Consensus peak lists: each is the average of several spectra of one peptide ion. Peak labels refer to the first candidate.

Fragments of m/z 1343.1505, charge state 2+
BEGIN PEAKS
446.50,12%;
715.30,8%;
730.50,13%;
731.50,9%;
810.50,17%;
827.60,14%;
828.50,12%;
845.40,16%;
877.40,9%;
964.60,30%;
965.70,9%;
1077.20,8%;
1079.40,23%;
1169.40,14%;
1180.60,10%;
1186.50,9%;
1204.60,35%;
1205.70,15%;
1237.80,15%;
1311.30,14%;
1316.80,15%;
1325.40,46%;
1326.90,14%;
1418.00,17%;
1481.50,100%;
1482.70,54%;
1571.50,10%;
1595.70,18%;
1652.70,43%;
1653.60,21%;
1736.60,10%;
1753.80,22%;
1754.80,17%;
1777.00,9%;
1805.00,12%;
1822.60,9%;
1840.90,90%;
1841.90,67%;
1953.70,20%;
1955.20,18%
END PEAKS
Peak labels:
y4: 446.50
y7: 730.50
y8: 877.40
y9: 964.60
y10: 1079.40
y11: 1180.60
y12: 1237.80
y14: 1481.50
y15: 1595.70
y16: 1652.70
y17: 1753.80
y18: 1840.90
y19: 1953.70
y21²⁺: 1077.20
y23²⁺: 1169.40
b8: 845.40
b12: 1204.60
y17-NH3: 1736.60
b7-NH3: 715.30
b12-H2O: 1186.50
y9 13C: 965.70
b12 13C: 1205.70
y14 13C: 1482.70
y16 13C: 1653.60
y17 13C: 1754.80
y18 13C: 1841.90
Top candidate: FSNIAQAISTGNPM[+15.9949]GTDSFGNIGLTR - 99%
PTMs: oxidation on M14; Elemental formula: C114H181N33O40S; Calculated mass: 2684.2864 Da; Source protein: Epsin-1 (ent1, O74423); Protein positions: 592-617; Species: Schizosaccharomyces pombe

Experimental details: This one is from Schizosaccharomyces pombe. For these spectra the fragmentation method was CID. Low-resolution MS/MS; allow 0.5 m/z on fragment masses.